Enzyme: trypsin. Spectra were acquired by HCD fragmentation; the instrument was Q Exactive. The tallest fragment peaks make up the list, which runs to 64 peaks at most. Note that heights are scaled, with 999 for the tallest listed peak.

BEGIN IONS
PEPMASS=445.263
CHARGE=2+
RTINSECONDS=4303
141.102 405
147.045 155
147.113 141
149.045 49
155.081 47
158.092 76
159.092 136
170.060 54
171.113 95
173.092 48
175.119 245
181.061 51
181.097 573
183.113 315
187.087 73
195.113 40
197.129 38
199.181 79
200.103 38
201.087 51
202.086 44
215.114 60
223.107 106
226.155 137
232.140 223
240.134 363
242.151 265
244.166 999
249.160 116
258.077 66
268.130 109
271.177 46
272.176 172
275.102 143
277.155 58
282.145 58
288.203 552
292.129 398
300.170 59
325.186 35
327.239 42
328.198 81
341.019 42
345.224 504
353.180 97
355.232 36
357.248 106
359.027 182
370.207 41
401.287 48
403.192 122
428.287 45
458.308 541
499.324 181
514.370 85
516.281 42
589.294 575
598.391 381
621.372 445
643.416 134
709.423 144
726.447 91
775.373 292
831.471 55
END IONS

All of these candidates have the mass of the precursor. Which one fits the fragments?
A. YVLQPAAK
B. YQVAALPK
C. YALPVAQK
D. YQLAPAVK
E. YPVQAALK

B. Number of matched b and y ions: 2 for A, 8 for B, 2 for C, 4 for D and 2 for E.

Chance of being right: 99%
Labelled peaks: y1+ = 147.113; y2+ = 244.166; y3+ = 357.248; y4+ = 428.287; y5+ = 499.324; y6+ = 598.391; y7+ = 726.447; b2+ = 292.129; y2-H2O+ = 226.155; y7-NH3+ = 709.423; b2-NH3+ = 275.102; int(VAA) = 242.151; int(VAAL) = 355.232; int(QVAA) = 370.207